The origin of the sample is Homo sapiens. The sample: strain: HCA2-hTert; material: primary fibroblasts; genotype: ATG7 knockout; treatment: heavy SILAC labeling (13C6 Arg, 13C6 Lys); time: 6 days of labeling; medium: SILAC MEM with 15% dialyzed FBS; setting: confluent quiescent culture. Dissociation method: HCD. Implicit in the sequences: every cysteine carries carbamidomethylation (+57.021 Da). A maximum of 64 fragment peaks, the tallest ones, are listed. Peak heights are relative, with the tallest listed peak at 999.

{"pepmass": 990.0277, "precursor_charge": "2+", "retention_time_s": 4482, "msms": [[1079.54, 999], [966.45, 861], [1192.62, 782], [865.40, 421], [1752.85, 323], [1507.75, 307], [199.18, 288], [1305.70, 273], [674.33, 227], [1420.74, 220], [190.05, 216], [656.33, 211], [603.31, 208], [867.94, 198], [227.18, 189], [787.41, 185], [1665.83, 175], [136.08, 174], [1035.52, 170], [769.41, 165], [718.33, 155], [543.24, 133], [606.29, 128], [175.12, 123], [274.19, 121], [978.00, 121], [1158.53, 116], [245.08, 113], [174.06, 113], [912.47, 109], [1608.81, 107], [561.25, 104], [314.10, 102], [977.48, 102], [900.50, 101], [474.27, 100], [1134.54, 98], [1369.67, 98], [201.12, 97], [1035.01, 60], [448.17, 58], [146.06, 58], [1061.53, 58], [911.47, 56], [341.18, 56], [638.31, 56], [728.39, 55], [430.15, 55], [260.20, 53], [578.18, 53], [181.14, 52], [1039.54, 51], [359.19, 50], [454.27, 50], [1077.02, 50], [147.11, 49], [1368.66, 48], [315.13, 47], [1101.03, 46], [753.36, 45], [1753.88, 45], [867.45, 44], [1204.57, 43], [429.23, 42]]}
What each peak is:
175.12: y_1 +R
274.19: y_2 +V
474.27: y_4 +AE
603.31: y_5 +E
718.33: y_6 +D
865.40: y_7 +F
966.45: y_8 +T
1079.54: y_9 +L
1192.62: y_10 +L
1305.70: y_11 +L
1420.74: y_12 +D
1507.75: y_13 +S
1608.81: y_14 +T
1665.83: y_15 +G
1752.85: y_16 +S
227.18: b_2 +IL
674.33: b_7
787.41: b_8 +L
900.50: b_9 +L
1061.53: y_9-H2O
454.27: b_5-H2O
656.33: b_7-H2O
769.41: b_8-H2O
199.18: a_2
201.12: internal-LS
245.08: internal-DE
359.19: internal-LSGT
429.23: internal-SDLL
Peptide: ILSGTSDLLLTFDEAEVR (0.99)
PTMs: none; Molecular formula: C87H143N21O31; Calculated mass: 1978.0259 Da; Mass error: +7.6 ppm; Intensity explained: 69%; From protein: Vinculin (VCL, P18206); Residues: 115-132; Measured neutral mass: 1978.041 Da; Residues the ladder does not order: A15-E16